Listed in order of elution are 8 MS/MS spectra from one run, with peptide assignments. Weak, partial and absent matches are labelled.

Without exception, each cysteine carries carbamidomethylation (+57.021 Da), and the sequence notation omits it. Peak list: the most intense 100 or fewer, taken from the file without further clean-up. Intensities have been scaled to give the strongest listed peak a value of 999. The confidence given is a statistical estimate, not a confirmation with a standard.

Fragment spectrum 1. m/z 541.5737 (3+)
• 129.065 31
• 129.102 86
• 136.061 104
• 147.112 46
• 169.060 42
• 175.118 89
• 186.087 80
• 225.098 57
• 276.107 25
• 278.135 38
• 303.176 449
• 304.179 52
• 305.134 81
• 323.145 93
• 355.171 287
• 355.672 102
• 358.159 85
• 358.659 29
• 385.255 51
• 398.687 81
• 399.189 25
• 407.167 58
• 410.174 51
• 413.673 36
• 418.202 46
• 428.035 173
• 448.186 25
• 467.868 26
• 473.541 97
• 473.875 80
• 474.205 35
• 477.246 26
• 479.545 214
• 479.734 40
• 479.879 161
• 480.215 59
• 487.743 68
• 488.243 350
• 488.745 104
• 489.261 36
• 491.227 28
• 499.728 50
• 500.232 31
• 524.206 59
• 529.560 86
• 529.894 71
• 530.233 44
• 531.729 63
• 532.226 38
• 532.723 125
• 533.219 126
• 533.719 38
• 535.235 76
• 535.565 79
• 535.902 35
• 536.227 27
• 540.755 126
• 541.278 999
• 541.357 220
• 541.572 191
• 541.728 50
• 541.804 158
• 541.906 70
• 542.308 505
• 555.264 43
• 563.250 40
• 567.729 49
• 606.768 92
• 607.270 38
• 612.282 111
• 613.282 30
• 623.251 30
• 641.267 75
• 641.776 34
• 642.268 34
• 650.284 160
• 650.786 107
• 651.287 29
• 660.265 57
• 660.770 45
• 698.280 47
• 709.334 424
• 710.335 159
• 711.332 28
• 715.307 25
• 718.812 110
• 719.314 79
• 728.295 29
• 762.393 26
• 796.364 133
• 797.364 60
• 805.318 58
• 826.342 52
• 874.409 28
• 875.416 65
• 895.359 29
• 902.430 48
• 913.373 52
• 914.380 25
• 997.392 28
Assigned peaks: none
ID: no confident match
Observed mass: 1621.699 Da

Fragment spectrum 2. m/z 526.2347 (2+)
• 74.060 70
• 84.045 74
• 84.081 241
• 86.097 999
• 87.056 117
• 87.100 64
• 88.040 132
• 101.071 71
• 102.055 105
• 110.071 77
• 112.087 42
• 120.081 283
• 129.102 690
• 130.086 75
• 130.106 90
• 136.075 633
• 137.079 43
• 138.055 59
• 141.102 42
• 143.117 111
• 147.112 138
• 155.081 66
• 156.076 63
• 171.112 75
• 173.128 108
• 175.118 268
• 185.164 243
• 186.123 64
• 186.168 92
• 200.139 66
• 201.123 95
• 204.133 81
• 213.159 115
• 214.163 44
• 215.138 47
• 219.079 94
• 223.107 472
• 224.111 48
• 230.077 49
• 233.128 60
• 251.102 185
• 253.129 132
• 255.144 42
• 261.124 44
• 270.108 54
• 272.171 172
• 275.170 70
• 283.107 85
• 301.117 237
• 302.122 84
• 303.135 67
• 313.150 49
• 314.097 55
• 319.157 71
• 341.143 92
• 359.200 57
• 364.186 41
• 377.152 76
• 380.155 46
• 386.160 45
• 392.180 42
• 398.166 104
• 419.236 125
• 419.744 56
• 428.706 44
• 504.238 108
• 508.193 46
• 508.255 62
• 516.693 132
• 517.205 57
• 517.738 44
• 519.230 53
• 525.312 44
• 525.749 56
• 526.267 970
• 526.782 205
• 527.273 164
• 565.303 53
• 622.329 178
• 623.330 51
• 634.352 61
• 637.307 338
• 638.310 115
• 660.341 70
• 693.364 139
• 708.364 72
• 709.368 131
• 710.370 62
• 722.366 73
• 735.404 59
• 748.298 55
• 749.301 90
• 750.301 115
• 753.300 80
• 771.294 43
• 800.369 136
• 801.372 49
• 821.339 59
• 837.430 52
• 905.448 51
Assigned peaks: none
ID: unknown
Observed mass: 1050.455 Da

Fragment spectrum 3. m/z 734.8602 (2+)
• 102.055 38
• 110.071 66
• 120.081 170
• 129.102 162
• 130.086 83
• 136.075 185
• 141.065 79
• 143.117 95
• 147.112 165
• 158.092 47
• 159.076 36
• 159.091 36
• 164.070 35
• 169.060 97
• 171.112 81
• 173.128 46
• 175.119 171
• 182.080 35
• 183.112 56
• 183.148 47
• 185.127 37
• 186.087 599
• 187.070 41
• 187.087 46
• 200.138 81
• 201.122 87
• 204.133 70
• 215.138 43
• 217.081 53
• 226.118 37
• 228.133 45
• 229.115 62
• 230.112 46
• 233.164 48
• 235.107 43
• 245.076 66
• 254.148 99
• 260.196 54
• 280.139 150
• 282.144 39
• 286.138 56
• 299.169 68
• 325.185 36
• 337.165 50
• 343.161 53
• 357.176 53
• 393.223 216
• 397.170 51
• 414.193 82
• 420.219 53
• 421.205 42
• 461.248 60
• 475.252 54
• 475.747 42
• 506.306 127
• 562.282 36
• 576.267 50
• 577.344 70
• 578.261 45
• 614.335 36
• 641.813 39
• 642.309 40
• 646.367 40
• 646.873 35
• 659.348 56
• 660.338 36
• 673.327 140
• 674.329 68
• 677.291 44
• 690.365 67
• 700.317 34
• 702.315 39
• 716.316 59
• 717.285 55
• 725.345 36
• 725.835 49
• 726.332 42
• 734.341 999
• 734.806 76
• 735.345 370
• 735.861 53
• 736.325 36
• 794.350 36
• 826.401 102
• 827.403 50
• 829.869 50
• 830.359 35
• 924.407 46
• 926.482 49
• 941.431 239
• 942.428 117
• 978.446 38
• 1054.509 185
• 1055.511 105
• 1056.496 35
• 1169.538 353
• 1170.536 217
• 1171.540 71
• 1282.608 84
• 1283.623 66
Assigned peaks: none
ID: no confident match
Observed mass: 1467.706 Da

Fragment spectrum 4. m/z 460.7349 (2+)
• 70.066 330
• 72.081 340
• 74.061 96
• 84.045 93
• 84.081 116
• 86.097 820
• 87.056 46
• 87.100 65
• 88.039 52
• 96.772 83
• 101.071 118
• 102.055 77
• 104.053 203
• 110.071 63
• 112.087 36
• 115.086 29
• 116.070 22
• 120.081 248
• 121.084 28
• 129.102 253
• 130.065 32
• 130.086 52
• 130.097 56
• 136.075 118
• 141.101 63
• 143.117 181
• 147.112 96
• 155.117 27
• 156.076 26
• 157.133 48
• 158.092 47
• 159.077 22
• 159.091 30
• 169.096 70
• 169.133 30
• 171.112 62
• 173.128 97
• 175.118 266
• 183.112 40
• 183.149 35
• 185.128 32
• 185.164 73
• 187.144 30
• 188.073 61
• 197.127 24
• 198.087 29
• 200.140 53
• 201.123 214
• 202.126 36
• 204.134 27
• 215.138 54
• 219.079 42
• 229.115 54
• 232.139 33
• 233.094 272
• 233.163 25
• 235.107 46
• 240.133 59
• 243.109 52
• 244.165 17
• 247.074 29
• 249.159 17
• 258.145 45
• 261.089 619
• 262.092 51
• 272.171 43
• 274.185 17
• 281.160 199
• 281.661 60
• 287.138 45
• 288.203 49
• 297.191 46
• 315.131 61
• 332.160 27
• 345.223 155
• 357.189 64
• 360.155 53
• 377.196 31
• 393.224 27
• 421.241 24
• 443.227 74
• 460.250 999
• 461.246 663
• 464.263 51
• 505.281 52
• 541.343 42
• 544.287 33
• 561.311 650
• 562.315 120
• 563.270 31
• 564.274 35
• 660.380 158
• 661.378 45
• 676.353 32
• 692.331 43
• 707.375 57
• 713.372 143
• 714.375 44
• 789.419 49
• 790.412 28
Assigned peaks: none
ID: unknown
Observed mass: 919.455 Da

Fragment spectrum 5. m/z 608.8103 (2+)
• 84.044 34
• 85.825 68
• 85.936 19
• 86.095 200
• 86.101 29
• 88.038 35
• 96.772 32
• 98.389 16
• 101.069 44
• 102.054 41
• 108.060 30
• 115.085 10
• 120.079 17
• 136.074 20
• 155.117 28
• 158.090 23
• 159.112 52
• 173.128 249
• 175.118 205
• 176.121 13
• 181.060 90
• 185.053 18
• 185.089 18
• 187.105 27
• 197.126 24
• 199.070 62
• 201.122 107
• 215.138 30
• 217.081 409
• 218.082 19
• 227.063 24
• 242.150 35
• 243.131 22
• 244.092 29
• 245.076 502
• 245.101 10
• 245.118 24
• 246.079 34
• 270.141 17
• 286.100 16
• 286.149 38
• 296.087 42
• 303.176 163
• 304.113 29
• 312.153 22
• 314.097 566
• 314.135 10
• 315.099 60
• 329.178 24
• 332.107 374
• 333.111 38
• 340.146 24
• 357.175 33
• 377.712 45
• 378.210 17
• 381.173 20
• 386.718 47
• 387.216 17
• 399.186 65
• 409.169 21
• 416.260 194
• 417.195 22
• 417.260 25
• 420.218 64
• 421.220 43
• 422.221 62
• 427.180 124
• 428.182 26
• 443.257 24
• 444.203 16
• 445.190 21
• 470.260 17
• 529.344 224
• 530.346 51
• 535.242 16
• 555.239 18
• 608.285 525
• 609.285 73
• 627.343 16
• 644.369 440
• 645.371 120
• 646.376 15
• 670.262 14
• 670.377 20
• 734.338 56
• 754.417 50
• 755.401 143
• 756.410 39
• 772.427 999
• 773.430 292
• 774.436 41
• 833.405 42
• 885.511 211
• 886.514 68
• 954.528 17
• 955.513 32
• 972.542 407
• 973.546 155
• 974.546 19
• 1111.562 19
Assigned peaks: none
ID: no peptide assigned
Observed mass: 1215.606 Da

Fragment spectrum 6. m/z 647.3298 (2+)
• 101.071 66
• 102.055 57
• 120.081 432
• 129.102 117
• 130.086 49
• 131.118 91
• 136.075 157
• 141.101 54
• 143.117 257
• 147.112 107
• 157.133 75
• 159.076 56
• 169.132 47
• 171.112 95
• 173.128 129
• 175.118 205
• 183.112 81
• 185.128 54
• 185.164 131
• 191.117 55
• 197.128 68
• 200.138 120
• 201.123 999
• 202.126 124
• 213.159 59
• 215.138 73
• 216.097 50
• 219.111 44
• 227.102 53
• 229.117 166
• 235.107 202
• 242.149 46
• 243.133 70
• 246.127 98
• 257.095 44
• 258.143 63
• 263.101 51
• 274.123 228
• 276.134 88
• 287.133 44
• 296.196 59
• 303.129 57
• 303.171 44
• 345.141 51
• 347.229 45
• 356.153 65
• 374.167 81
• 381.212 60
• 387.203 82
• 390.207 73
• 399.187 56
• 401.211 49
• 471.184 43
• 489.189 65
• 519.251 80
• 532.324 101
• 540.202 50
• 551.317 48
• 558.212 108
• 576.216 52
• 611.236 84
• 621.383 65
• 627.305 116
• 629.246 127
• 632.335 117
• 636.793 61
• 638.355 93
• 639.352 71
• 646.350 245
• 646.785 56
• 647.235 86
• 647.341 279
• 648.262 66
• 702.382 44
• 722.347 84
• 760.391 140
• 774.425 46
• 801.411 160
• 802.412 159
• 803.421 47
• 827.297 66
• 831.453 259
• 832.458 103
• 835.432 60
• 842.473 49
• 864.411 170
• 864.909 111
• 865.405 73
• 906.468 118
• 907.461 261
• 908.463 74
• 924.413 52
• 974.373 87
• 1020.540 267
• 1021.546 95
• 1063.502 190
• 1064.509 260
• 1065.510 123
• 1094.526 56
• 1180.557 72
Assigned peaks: 175.118 = y1, 303.171 = y3, 390.207 = y4, 519.251 = y5, 632.335 = y6, 760.391 = y7, 907.461 = y8, 1020.540 = y9, 1180.557 = y10, 274.123 = b2, 387.203 = b3, 246.127 = a2, 216.097 = internal SGA, 345.141 = internal ESGA, 101.071 = immonium Q, 102.055 = immonium E, 120.081 = immonium F, 908.463 = y8 isotope, 1021.546 = y9 isotope
ID: ICLFQLESGAR, probability 0.90
Observed mass: 1292.645 Da

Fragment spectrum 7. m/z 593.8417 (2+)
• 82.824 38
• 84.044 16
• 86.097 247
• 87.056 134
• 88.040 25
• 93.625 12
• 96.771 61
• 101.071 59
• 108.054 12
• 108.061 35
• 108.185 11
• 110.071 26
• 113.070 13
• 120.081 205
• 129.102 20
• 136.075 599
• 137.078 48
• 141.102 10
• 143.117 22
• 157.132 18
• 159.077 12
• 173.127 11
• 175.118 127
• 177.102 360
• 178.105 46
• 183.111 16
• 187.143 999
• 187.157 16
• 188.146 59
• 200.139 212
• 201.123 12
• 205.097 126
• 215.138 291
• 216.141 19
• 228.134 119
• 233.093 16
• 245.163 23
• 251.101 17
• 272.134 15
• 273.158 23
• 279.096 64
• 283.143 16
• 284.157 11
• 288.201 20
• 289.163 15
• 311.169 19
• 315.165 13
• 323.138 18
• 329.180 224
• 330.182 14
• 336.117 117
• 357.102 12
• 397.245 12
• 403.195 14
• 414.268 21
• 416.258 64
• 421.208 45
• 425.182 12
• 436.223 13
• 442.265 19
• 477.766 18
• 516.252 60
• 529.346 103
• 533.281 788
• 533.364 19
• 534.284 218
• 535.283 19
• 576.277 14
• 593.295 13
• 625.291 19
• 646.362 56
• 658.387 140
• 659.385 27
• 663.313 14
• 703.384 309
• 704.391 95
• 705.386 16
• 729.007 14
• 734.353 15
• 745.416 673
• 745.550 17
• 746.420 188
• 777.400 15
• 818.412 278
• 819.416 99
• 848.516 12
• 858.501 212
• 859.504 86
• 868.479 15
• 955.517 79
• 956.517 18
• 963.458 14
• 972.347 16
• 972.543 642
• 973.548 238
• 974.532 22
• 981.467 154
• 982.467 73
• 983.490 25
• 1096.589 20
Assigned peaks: none
ID: unknown
Observed mass: 1185.669 Da

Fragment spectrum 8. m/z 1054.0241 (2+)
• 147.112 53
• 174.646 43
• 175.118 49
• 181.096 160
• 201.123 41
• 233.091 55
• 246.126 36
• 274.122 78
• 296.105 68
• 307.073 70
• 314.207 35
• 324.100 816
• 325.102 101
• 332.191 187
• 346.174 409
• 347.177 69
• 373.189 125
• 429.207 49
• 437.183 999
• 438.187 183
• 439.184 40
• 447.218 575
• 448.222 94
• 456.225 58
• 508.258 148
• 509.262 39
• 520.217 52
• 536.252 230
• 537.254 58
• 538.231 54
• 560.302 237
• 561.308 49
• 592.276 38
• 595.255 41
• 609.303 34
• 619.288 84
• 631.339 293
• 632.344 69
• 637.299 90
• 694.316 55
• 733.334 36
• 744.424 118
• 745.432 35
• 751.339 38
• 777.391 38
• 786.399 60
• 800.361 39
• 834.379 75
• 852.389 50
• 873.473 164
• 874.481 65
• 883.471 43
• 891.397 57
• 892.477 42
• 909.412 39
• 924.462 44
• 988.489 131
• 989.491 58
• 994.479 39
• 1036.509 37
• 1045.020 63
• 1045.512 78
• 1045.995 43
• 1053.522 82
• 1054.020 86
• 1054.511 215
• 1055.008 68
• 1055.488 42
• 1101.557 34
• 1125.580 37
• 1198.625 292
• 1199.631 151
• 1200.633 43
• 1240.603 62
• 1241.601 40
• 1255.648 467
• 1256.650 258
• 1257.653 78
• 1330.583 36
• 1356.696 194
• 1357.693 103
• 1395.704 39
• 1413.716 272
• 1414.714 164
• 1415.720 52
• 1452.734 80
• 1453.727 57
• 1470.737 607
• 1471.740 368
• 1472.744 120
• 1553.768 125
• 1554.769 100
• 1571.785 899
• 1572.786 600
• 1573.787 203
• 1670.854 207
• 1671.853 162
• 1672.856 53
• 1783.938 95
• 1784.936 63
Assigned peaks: none
ID: unknown
Observed mass: 2106.034 Da

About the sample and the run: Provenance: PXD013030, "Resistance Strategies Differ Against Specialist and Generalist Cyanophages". Experimental condition: organism: Synechococcus; treatment: cyanophage infection. Proteolysis: trypsin. The mass spectrometer used was Q Exactive, with HCD as the fragmentation method.